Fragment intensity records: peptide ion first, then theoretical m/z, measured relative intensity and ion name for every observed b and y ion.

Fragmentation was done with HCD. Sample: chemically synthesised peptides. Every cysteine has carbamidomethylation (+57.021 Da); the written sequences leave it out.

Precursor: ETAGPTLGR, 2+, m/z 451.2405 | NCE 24
mz 175.119 abund 4 (y1)
mz 231.098 abund 18 (b2)
mz 232.140 abund 49 (y2)
mz 272.166 abund 85 (y5++)
mz 300.677 abund 30 (y6++)
mz 302.135 abund 3 (b3)
mz 336.195 abund 14 (y7++)
mz 345.224 abund 30 (y3)
mz 359.156 abund 2 (b4)
mz 386.719 abund 5 (y8++)
mz 446.272 abund 20 (y4)
mz 543.325 abund 100 (y5)
mz 600.346 abund 86 (y6)
mz 671.383 abund 87 (y7)
mz 772.431 abund 4 (y8)

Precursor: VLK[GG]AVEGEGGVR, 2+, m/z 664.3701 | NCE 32
mz 175.119 abund 4 (y1)
mz 213.160 abund 5 (b2)
mz 331.209 abund 1 (y3)
mz 388.230 abund 9 (y4)
mz 455.298 abund 27 (b3)
mz 517.273 abund 2 (y5)
mz 526.335 abund 7 (b4)
mz 558.294 abund 36 (y10++)
mz 574.294 abund 28 (y6)
mz 614.836 abund 12 (y11++)
mz 625.403 abund 4 (b5)
mz 703.337 abund 40 (y7)
mz 754.446 abund 1 (b6)
mz 802.405 abund 50 (y8)
mz 873.442 abund 100 (y9)
mz 1115.580 abund 32 (y10)
mz 1228.664 abund 1 (y11)

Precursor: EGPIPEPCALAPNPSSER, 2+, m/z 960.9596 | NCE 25
mz 175.119 abund 2 (y1)
mz 187.071 abund 1 (b2)
mz 284.124 abund 9 (b3)
mz 397.208 abund 14 (b4)
mz 494.261 abund 2 (b5)
mz 575.278 abund 9 (y5)
mz 623.304 abund 11 (b6)
mz 649.812 abund 49 (y12++)
mz 762.859 abund 100 (y14++)
mz 786.374 abund 39 (y7)
mz 857.411 abund 24 (y8)
mz 867.928 abund 11 (y16++)
mz 896.438 abund 3 (y17++)
mz 951.424 abund 2 (b9)
mz 970.495 abund 10 (y9)
mz 1041.532 abund 6 (y10)
mz 1064.508 abund 4 (b10)
mz 1135.545 abund 8 (b11)
mz 1201.563 abund 2 (y11)
mz 1298.616 abund 55 (y12)
mz 1346.641 abund 2 (b13)
mz 1427.658 abund 4 (y13)
mz 1524.711 abund 86 (y14)

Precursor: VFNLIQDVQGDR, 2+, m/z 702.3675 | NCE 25
mz 175.119 abund 4 (y1)
mz 247.144 abund 18 (b2)
mz 290.146 abund 2 (y2)
mz 347.167 abund 16 (y3)
mz 361.187 abund 50 (b3)
mz 465.736 abund 2 (y8++)
mz 474.271 abund 43 (b4)
mz 475.226 abund 13 (y4)
mz 522.278 abund 1 (y9++)
mz 574.294 abund 11 (y5)
mz 579.299 abund 11 (y10++)
mz 587.355 abund 16 (b5)
mz 652.833 abund 6 (y11++)
mz 689.321 abund 31 (y6)
mz 715.414 abund 4 (b6)
mz 817.380 abund 100 (y7)
mz 830.441 abund 3 (b7)
mz 929.509 abund 3 (b8)
mz 930.464 abund 76 (y8)
mz 1043.548 abund 20 (y9)
mz 1057.568 abund 2 (b9)
mz 1157.591 abund 28 (y10)

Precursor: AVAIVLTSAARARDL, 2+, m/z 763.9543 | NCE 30
mz 242.150 abund 29 (b3)
mz 355.234 abund 29 (b4)
mz 454.302 abund 14 (b5)
mz 640.893 abund 14 (b13++)
mz 698.407 abund 100 (b14++)

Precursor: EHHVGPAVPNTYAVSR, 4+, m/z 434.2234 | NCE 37
mz 175.119 abund 38 (y1)
mz 262.151 abund 27 (y2)
mz 267.109 abund 10 (b2)
mz 329.159 abund 6 (b6++)
mz 361.219 abund 35 (y3)
mz 364.677 abund 16 (b7++)
mz 404.168 abund 31 (b3)
mz 414.212 abund 6 (b8++)
mz 432.257 abund 100 (y4)
mz 462.738 abund 2 (b9++)
mz 503.236 abund 17 (b4)
mz 560.258 abund 15 (b5)
mz 595.320 abund 21 (y5)
mz 696.367 abund 6 (y6)
mz 728.347 abund 21 (b7)
mz 810.410 abund 5 (y7)
mz 827.416 abund 20 (b8)

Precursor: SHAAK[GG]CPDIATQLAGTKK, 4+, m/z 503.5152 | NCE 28
mz 147.113 abund 18 (y1)
mz 225.098 abund 20 (b2)
mz 252.661 abund 8 (y5++)
mz 275.208 abund 6 (y2)
mz 296.135 abund 6 (b3)
mz 305.159 abund 6 (b5++)
mz 309.203 abund 6 (y6++)
mz 367.172 abund 7 (b4)
mz 385.174 abund 25 (b6++)
mz 414.907 abund 5 (y12+++)
mz 423.756 abund 5 (y8++)
mz 433.277 abund 36 (y4)
mz 491.214 abund 8 (b8++)
mz 503.249 abund 100 (b13+++)
mz 504.314 abund 47 (y5)
mz 515.816 abund 12 (y10++)
mz 547.756 abund 11 (b9++)
mz 583.275 abund 22 (b10++)
mz 596.321 abund 11 (y16+++)
mz 617.398 abund 30 (y6)
mz 621.856 abund 60 (y12++)
mz 633.798 abund 18 (b11++)
mz 697.828 abund 35 (b12++)
mz 701.872 abund 9 (y13++)
mz 754.370 abund 6 (b13++)
mz 769.341 abund 9 (b6)
mz 846.504 abund 7 (y8)
mz 917.541 abund 6 (y9)
mz 1094.505 abund 4 (b9)

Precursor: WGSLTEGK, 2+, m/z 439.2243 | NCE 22
mz 147.113 abund 4 (y1)
mz 204.134 abund 32 (y2)
mz 244.108 abund 20 (b2)
mz 331.140 abund 8 (b3)
mz 333.177 abund 10 (y3)
mz 434.225 abund 17 (y4)
mz 444.224 abund 1 (b4)
mz 547.309 abund 19 (y5)
mz 634.341 abund 46 (y6)
mz 691.362 abund 100 (y7)